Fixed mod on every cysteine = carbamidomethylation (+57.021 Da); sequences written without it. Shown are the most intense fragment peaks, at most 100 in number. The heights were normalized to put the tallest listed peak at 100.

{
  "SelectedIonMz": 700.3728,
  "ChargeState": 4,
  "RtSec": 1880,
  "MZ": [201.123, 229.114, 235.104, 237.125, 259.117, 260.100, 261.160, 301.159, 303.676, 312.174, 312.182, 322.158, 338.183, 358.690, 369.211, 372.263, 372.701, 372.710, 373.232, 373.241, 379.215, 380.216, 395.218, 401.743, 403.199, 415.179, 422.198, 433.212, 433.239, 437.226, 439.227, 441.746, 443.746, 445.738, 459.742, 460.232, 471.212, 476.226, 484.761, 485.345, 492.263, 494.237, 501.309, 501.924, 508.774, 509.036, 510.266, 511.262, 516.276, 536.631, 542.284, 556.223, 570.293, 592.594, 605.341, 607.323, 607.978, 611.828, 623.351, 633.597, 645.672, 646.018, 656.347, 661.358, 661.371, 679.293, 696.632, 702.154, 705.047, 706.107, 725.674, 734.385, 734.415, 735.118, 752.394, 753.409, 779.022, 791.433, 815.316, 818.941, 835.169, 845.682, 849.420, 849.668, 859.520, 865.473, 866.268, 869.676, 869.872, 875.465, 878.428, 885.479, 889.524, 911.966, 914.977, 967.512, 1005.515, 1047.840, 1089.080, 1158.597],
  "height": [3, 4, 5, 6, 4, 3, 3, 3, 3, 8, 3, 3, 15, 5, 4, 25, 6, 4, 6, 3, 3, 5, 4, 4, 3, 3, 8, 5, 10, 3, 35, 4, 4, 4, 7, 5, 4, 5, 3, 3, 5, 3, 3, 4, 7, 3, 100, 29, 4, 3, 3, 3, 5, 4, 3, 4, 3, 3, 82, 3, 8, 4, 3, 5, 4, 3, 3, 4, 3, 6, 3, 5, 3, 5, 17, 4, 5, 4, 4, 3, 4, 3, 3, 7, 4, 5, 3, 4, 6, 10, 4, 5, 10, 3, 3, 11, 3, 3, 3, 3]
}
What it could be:
#1 LLRDYQELM[Oxidation]NTKLALDLEIATYR (0.99)
PTMs: oxidation on M9 | Monoisotopic mass: 2797.4684 Da | Precursor error: -2.3 ppm | Share of listed intensity explained: 47% | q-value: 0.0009 | Source protein: Keratin, type II cytoskeletal 1 (KRT1, P04264) | Position in protein: 461-483 | Observed mass: 2797.462 Da | Residues the ladder does not order: L1-Y5, M9-D16
Peaks accounted for:
m/z 312.182: y5^2
m/z 338.183: y2
m/z 395.218: b6^2
m/z 422.198: y3-NH3
m/z 433.239: y7^2
m/z 439.227: y3
m/z 459.742: b7^2
m/z 492.263: y4-H2O
m/z 510.266: y4
m/z 516.276: b8^2
m/z 605.341: y5-H2O
m/z 623.351: y5
m/z 661.371: b5
m/z 734.385: y6-H2O
m/z 752.394: y6
m/z 865.473: y7
m/z 875.465: b22^3
m/z 967.512: b16^2
m/z 1005.515: y17^2

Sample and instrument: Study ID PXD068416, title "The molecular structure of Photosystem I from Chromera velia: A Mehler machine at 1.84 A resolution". Sample from Chromera velia. Cryo-EM structural study of Photosystem I from the alga Chromera velia, which binds superoxide dismutases as subunits. Mass spectrometry of excised gel spots was used to identify proteins and examine N-glycosylation, including PNGase F deglycosylation of PsaS1. Conditions of this sample: extract: in-gel tryptic digest. Digestion: trypsin. Which instrument? timsTOF SCP.